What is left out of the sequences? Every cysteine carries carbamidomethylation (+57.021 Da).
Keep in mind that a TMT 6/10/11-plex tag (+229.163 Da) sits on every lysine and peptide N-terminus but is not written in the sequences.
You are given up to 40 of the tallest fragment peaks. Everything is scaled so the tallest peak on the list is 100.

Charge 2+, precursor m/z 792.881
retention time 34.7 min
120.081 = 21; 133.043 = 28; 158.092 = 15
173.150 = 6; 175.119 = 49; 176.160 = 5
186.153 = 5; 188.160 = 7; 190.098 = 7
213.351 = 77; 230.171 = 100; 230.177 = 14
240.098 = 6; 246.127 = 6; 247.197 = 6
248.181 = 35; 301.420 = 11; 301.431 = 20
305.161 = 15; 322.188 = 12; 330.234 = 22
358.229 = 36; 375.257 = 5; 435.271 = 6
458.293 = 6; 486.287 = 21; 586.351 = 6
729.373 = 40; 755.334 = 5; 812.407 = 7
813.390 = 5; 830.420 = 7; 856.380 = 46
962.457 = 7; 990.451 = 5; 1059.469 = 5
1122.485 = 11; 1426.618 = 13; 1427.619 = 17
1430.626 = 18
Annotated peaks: 175.12 = y1 +R | 322.19 = y2 +F | 435.27 = y3 +L | 755.33 = y5 +CC | 856.38 = y6 +T | 358.23 = b1 +Q | 486.29 = b2 +Q | 729.37 = b4 +QD | 830.42 = b5 +T | 990.45 = b6 +C | 158.09 = y1-NH3 | 305.16 = y2-NH3 | 812.41 = b5-H2O | 813.39 = b5-NH3 | 330.23 = a1 | 458.29 = a2 | 586.35 = a3 | 962.46 = a6 | 120.08 = imm F | 133.04 = imm C(cam) | 230.17 = cleaved tag
First choice: QQQDTCCLFR
P(correct): 0.99
Also possible: -
PTMs: only the fixed ones; Chemical formula: C62[13C]4H106N19[15N]O21S2; Calculated mass: 1583.7387 Da; Share of listed intensity explained: 63%; Backbone bonds with an ion: 8 of 9; Source protein: Sodium leak channel NALCN (Nalcn, Q8BXR5); Organism: Mus musculus; Precursor neutral mass: 1583.747 Da

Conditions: Derived from Mus musculus. Experimental condition: run type: fraction series; material: hippocampus; time: 12 months of age; extract: RIPA-insoluble fraction (8 M urea, 2% SDS); tmt mix: wild type and N40K transgenic; fraction: 35. The proteins underwent trypsin digestion. These are HCD spectra acquired on Q Exactive HF.